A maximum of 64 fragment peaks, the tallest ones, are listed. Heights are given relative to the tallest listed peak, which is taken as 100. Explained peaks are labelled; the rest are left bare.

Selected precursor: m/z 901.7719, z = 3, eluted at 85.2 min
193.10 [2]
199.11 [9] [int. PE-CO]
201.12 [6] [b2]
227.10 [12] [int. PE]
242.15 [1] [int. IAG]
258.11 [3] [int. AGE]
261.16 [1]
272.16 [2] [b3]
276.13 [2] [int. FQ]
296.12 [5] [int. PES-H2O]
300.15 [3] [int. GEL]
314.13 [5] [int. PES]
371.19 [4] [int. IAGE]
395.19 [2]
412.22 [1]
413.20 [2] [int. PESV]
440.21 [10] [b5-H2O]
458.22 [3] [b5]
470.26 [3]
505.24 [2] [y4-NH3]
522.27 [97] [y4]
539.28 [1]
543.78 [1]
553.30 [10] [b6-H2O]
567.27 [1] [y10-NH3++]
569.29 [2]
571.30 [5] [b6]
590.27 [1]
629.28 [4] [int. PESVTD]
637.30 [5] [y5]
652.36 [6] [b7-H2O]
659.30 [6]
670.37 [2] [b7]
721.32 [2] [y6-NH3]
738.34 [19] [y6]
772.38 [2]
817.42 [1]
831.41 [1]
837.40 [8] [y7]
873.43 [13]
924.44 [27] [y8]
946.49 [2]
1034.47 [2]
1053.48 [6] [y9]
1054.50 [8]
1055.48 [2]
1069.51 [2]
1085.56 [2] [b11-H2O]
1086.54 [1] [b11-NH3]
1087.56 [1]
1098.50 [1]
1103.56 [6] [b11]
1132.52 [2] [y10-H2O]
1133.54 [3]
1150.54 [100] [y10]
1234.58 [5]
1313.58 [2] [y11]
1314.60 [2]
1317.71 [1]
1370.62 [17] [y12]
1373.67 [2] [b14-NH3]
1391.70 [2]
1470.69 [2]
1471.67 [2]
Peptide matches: {"SIAGELVFQTGMVGYPESVTDPSYR": 0.99}
Elemental formula: C120H183N29O40S | Error: +1.5 ppm | Backbone bonds with an ion: 15 of 24 | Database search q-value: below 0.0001 | Protein: Pyrimidine-specific carbamoyl phosphate synthase-aspartate carbamoyl transferase (SMACR_00930, A0A8S8ZWV7) | Species: Sordaria macrospora | Residues the ladder does not order: S1-I2, G4-E5, F8-G11, M12-V13, P22-R25

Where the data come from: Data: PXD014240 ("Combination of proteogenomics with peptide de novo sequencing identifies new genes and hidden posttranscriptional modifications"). The sample was prepared from Sordaria macrospora. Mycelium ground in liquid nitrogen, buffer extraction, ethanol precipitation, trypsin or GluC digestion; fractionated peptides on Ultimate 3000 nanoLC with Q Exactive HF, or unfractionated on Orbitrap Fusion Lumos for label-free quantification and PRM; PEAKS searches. Experimental condition: strain: R19027 (wild type); genotype: wild type; genome: PRJNA391581; material: mycelium; time: 7 days; medium: BMM liquid medium; method: trypsin digestion, pH 8. The peptides come from proteins digested with trypsin.